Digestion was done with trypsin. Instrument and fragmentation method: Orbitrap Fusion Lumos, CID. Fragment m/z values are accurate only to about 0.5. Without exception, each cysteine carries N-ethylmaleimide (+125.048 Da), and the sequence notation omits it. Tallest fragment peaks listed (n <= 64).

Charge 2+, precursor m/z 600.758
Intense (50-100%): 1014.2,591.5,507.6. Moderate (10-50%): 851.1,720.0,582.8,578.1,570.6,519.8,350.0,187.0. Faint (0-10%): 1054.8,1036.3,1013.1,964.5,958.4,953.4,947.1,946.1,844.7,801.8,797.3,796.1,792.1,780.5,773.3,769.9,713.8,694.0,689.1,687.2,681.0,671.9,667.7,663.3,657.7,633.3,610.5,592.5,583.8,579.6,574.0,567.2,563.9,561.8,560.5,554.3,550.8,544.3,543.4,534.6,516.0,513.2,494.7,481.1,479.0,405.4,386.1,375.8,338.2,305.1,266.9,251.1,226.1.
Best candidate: SVYMEADEEK - 99%
Formula: C50H77N11O21S
Calculated mass: 1199.5016 Da
Share of listed intensity explained: 56%
Cleavages seen: 5 of 9
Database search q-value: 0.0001
Neutral mass: 1199.501 Da
Stretches of unproven order: S1-V2, E5-A6, E8-K10
Peak identities: y8 = 1014.2; p-H2O++ = 591.5; y8++ = 507.6; y7 = 851.1; b3 = 350.0; y6 = 720.0; y4 = 519.8; b2 = 187.0; b4 = 481.1; b7 = 796.1; b9-H2O = 1036.3